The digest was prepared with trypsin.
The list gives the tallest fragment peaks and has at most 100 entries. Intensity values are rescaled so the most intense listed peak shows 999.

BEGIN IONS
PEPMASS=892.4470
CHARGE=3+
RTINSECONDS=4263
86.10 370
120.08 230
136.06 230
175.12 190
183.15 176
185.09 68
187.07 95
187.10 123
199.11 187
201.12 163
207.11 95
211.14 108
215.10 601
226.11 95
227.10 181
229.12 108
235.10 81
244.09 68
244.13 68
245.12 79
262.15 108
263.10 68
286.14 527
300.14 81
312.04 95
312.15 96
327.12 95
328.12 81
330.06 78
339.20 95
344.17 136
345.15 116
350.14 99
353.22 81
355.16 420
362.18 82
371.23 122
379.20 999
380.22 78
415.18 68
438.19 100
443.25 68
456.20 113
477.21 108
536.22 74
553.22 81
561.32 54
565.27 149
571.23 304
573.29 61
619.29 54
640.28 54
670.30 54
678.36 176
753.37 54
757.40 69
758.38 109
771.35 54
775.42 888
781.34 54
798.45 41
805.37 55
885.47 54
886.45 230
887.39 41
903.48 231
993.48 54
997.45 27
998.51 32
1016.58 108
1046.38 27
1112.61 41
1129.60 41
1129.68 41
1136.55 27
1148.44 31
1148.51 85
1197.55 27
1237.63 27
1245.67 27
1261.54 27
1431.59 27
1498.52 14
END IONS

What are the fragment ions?
Imm-L/I = 86.10; Imm-F = 120.08; y1+ = 175.12; internal-LP-CO = 183.15; internal-DA = 187.07; a2+ = 187.10; internal-PE-CO = 199.11; internal-VE-CO = 201.12; internal-SF-CO = 207.11; internal-LP = 211.14; b2+ = 215.10; internal-QP = 226.11; internal-PE = 227.10; internal-VE = 229.12; internal-SF = 235.10; internal-ADG = 244.09; internal-FD = 263.10; b3+ = 286.14; internal-LQP = 339.20; internal-PEQ = 355.16; y3-NH3+ = 362.18; y3+ = 379.20; internal-PEQT = 456.20; y4-NH3+ = 477.21; y5+ = 565.27; internal-PEQTD = 571.23; internal-PEQTDV = 670.30; y6+ = 678.36; b7+ = 753.37; y7-H2O+ = 757.40; y7-NH3+ = 758.38; y7+ = 775.42; y8-H2O+ = 885.47; parent-H2O+++ = 886.45; y8+ = 903.48; y9-H2O+ = 998.51; y9+ = 1016.58; y10-NH3+ = 1112.61; y10+ = 1129.60; b11+ = 1197.55

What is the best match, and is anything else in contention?
VDALPEQTDVESFDLLQPLADGFR [confident]

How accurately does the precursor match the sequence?
m/z calculated: 892.4448. Resulting error: +2.4 ppm.

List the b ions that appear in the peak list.
b2, b3, b7 and b11.

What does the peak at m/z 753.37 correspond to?
m/z 753.37 is b7+: the first 7 residues (VDALPEQ), charge 1+.

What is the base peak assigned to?
m/z 379.20 is y3+: the last 3 residues (GFR), charge 1+.